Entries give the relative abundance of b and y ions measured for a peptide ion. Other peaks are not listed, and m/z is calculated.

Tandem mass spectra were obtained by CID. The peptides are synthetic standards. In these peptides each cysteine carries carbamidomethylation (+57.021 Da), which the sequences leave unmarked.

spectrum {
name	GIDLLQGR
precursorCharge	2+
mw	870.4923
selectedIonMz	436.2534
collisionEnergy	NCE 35
| mz | I | ion |
| --- | --- | --- |
| 701.394 | 100 | y6 |
| 473.283 | 90 | y4 |
| 360.199 | 84 | y3 |
| 512.308 | 60 | b5 |
| 399.224 | 56 | b4 |
| 232.140 | 45 | y2 |
| 286.140 | 42 | b3 |
| 171.113 | 31 | b2 |
| 175.119 | 30 | y1 |
| 586.367 | 28 | y5 |
| 640.366 | 28 | b6 |
| 407.743 | 27 | y7²⁺ |
| 351.201 | 20 | y6²⁺ |
| 697.388 | 9 | b7 |
| 293.687 | 3 | y5²⁺ |
}

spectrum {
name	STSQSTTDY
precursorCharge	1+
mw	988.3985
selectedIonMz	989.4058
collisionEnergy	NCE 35
| mz | I | ion |
| --- | --- | --- |
| 808.332 | 100 | b8 |
| 801.326 | 32 | y7 |
| 586.235 | 20 | y5 |
| 693.305 | 17 | b7 |
| 592.257 | 15 | b6 |
| 491.210 | 12 | b5 |
| 404.178 | 10 | b4 |
| 714.294 | 10 | y6 |
| 499.203 | 3 | y4 |
| 297.108 | 1 | y2 |
| 398.156 | 1 | y3 |
}

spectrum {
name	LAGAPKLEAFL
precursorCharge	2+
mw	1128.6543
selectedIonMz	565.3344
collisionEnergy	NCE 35
| mz | I | ion |
| --- | --- | --- |
| 817.482 | 100 | y7 |
| 499.787 | 90 | b10²⁺ |
| 851.499 | 45 | b9 |
| 945.540 | 41 | y9 |
| 313.187 | 32 | b4 |
| 998.567 | 27 | b10 |
| 279.170 | 16 | y2 |
| 242.150 | 14 | b3 |
| 780.461 | 11 | b8 |
| 185.128 | 10 | b2 |
| 426.253 | 8 | b9²⁺ |
| 508.792 | 7 | y10²⁺ |
| 473.274 | 4 | y9²⁺ |
| 538.335 | 4 | b6 |
| 1016.578 | 4 | y10 |
| 350.207 | 3 | y3 |
| 409.245 | 3 | y7²⁺ |
| 479.250 | 3 | y4 |
| 651.419 | 3 | b7 |
| 410.240 | 2 | b5 |
| 592.334 | 2 | y5 |
| 720.429 | 2 | y6 |
| 888.519 | 2 | y8 |
}

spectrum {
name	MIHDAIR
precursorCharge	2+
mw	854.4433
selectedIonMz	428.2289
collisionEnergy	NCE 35
| mz | I | ion |
| --- | --- | --- |
| 306.167 | 100 | y5²⁺ |
| 611.326 | 32 | y5 |
| 474.267 | 19 | y4 |
| 382.191 | 11 | b3 |
| 362.709 | 9 | y6²⁺ |
| 359.240 | 5 | y3 |
| 245.132 | 4 | b2 |
| 175.119 | 3 | y1 |
| 288.203 | 3 | y2 |
| 681.339 | 3 | b6 |
| 724.410 | 3 | y6 |
| 237.637 | 2 | y4²⁺ |
| 497.218 | 2 | b4 |
| 568.255 | 2 | b5 |
}

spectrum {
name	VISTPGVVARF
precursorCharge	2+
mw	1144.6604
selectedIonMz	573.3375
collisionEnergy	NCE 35
| mz | I | ion |
| --- | --- | --- |
| 555.314 | 100 | b6 |
| 745.436 | 97 | y7 |
| 933.515 | 96 | y9 |
| 490.798 | 44 | b10²⁺ |
| 213.160 | 29 | b2 |
| 492.293 | 19 | y4 |
| 373.221 | 16 | y7²⁺ |
| 401.239 | 12 | b4 |
| 846.483 | 12 | y8 |
| 654.382 | 8 | b7 |
| 393.224 | 7 | y3 |
| 467.261 | 7 | y9²⁺ |
| 980.589 | 7 | b10 |
| 498.292 | 6 | b5 |
| 523.803 | 6 | y10²⁺ |
| 648.383 | 6 | y6 |
| 300.192 | 5 | b3 |
| 423.745 | 5 | y8²⁺ |
| 322.187 | 4 | y2 |
| 753.451 | 4 | b8 |
| 166.086 | 3 | y1 |
| 591.361 | 2 | y5 |
| 324.695 | 1 | y6²⁺ |
| 824.488 | 1 | b9 |
}

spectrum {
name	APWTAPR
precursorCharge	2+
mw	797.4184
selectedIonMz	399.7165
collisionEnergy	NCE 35
| mz | I | ion |
| --- | --- | --- |
| 364.198 | 100 | y6²⁺ |
| 630.336 | 64 | y5 |
| 315.672 | 56 | y5²⁺ |
| 444.257 | 46 | y4 |
| 355.176 | 30 | b3 |
| 343.209 | 27 | y3 |
| 169.097 | 17 | b2 |
| 272.172 | 10 | y2 |
| 456.224 | 10 | b4 |
| 175.119 | 6 | y1 |
| 624.314 | 4 | b6 |
| 527.261 | 2 | b5 |
}